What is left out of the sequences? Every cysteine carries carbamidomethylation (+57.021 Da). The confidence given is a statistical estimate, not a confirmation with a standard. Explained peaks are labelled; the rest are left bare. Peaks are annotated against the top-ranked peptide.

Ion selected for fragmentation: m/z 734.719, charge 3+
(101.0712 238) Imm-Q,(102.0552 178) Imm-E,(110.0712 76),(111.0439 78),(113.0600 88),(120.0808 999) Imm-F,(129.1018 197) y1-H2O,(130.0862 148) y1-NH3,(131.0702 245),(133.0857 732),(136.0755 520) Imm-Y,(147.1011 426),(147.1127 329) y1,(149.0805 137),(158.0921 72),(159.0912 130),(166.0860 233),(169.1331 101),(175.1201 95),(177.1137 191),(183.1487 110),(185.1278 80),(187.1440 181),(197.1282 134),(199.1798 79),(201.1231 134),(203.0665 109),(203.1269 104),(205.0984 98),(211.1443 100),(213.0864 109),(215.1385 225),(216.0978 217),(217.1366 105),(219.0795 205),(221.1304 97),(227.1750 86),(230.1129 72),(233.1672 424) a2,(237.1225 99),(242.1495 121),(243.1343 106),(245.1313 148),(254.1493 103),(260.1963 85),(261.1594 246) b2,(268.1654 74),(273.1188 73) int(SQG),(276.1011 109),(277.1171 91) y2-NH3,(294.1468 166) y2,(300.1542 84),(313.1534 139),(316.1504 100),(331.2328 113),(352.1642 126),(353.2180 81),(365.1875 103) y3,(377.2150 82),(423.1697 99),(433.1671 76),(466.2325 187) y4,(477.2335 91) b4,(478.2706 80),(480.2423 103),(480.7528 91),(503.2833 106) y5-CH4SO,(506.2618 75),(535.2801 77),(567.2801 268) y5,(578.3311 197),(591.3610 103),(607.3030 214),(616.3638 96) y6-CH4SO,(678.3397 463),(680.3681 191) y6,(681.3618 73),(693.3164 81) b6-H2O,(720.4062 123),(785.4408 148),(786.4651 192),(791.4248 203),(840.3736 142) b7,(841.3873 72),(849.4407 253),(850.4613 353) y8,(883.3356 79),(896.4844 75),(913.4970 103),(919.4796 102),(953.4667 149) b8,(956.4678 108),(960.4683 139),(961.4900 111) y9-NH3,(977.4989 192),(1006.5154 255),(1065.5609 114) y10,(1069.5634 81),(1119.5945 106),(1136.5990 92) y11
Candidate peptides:
* LFESYAEILASQGLLTTAM[Oxidation]K (confidence 0.99)
Formula: C99H160N22O32S; Observed mass: 2201.135 Da

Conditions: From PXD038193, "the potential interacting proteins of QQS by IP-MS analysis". Species sampled: Arabidopsis thaliana. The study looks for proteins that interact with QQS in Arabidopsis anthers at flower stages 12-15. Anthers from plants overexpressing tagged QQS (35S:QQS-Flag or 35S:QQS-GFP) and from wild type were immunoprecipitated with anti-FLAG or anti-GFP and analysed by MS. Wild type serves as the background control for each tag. Recorded for this sample: material: anthers; time: flower stage 12-15; genotype: QQS overexpression (35S:QQS-Flag); extract: anti-FLAG immunoprecipitation. Enzyme: trypsin. The instrument was LTQ, and the fragmentation method was HCD.